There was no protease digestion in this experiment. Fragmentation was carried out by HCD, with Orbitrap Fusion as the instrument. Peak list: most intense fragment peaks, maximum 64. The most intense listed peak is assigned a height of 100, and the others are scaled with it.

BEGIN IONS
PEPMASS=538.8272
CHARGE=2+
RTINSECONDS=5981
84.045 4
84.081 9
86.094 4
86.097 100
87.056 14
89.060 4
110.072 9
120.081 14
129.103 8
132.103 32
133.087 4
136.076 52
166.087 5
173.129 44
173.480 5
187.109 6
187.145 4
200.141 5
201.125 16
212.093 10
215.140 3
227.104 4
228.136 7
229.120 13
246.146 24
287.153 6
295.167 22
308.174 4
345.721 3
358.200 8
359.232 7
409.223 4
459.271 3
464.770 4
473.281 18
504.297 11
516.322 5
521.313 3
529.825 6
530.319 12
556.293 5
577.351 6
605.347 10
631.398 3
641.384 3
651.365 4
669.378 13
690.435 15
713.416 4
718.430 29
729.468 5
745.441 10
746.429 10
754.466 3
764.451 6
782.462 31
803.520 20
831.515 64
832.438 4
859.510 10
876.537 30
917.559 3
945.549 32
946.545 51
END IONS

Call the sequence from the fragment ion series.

The neutral mass is 1075.640 Da for the 2+ precursor at m/z 538.8272.

y fragments, read from the C-terminus, starting with one water and one proton (19.018):
y1 132.103: +113.085 = L/I
y2 246.146: +114.043 = N
y3 359.232: +113.086 = L/I
y(n) 729.468: +370.236 = an unread stretch
y(n) 876.537: +147.069 = F
From the last y ion to the intact peptide (MH+): 200.11 = a gap, perhaps L/I + S, or T + V

b series | from N-terminus | start H+ (1.007):
b2 201.125: +200.118 = a gap, perhaps L/I + S, or T + V
b4 504.297: +303.172 = a gap, perhaps F + R
b5 605.347: +101.050 = T
b6 718.430: +113.083 = L/I
b7 831.515: +113.085 = L/I
Mass difference, last b ion to MH+ minus H2O: 227.12 = a gap, perhaps A + R, or L/I + N, or Q + V

Across the two ladders, b 504.297 to the complement of y 729.468: 156.11 = R

The steps fix <gap 200.118>FRTLLNL, where a mass stands for residues that they leave open. L is written for L/I.

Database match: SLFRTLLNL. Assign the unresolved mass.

- SL: calculated 200.116, observed 200.118
Total: 1075.639 Da calculated, 1075.640 Da from the precursor.

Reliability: very strong
Peak annotations:
ion	m/z
imm L/I	86.097
b7	831.515
a2	173.129
y1	132.103
y7	876.537
b6	718.430
y2	246.146
a7	803.520
b8++	473.281
b2	201.125
a6	690.435
imm N	87.056
imm F	120.081
y2-NH3	229.120
p-NH3++	530.319
b4	504.297
b5	605.347
y7-NH3	859.510
y3	359.232
y2-H2O	228.136
a5	577.351
p-H2O++	529.825
y6	729.468
b8-NH3++	464.770
int(TL-CO)	187.145
int(TL)	215.140